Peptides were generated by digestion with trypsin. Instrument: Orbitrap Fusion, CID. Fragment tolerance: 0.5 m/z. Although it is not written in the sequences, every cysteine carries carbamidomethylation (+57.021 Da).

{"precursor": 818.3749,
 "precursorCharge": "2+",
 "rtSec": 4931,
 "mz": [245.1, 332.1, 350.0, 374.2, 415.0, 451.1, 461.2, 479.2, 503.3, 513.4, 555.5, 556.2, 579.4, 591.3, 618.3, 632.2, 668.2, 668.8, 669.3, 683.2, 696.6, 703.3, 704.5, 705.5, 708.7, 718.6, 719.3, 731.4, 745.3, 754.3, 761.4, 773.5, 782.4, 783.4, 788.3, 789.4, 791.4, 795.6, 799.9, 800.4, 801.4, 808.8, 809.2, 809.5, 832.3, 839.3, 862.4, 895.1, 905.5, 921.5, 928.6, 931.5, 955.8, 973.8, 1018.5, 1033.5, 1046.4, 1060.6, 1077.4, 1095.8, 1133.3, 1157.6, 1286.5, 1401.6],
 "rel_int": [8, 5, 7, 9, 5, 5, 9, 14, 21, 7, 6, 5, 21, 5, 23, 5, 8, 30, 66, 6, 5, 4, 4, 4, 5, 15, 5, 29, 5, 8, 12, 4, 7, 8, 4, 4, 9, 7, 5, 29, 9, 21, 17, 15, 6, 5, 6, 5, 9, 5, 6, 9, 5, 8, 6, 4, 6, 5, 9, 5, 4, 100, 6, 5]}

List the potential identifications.
SFDEPELSLDEAQR [99%]

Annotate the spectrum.
b3-H2O 332.1; b3 350.0; y3 374.2; b4-H2O 461.2; b4 479.2; y4 503.3; y10^2+ 579.4; y5 618.3; y6 731.4; y7-H2O or b7-H2O 800.4; prec-H2O^2+ 809.2; b8 905.5; y8 931.5; b9 1018.5; y9 1060.6; y10 1157.6; y12 1401.6

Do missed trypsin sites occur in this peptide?
Missed cleavages: none.

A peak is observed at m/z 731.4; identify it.
The peak at m/z 731.4 is the ion y6, which here means the last 6 residues (LDEAQR), charge 1+.

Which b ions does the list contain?
b3, b4, b8 and b9.

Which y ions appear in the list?
y3, y4, y5, y6, y8, y9, y10 and y12.